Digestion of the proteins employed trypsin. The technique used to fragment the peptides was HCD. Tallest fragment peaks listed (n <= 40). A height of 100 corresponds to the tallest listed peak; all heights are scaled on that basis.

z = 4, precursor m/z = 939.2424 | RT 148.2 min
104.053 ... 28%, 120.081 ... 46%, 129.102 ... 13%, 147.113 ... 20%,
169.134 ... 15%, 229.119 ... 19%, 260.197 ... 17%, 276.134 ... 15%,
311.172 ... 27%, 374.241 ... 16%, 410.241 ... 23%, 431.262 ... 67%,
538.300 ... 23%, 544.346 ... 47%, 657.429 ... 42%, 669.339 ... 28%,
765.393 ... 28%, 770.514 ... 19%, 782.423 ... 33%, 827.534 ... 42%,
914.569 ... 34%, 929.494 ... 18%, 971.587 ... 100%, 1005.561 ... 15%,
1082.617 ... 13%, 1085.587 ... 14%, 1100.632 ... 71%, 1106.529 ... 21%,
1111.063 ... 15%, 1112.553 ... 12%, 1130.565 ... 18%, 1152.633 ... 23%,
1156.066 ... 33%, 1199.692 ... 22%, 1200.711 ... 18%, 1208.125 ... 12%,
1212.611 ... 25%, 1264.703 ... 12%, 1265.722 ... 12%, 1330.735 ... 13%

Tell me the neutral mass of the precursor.
First m/z − 1.00728, then × 4: 3752.940 Da.

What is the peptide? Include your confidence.
  PVNVQMLFSNPLDEPVRDC(+57.02)VLMVEGSGLLLGNLK 0.99

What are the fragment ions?
104.053 is imm. M | 120.081 is imm. F | 129.102 is y1-H2O | 147.113 is y1 | 169.134 is a2 | 229.119 is LD internal | 260.197 is y2 | 311.172 is b3 | 374.241 is y3 | 410.241 is b4 | 431.262 is y4 | 538.300 is b5 | 544.346 is y5 | 657.429 is y6 | 669.339 is b6 | 765.393 is b7-NH3 | 770.514 is y7 | 782.423 is b7 | 827.534 is y8 | 914.569 is y9 | 929.494 is b8 | 971.587 is y10 | 1082.617 is y11-H2O | 1085.587 is y20(2+) | 1100.632 is y11 | 1106.529 is b19(2+) | 1112.553 is b10-H2O | 1130.565 is b10 | 1156.066 is b20(2+) | 1199.692 is y12 | 1212.611 is b21(2+) | 1330.735 is y13

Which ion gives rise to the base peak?
m/z 971.587 represents y10, namely the last 10 residues (GSGLLLGNLK), charge 1+.

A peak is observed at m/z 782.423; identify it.
The m/z 782.423 peak is b7, meaning the first 7 residues (PVNVQML), charge 1+.

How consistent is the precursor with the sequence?
Using the theoretical m/z of 939.2399, one obtains an error of +2.7 ppm.

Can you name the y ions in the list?
y1, y2, y3, y4, y5, y6, y7, y8, y9, y10, y11, y12, y13 and y20.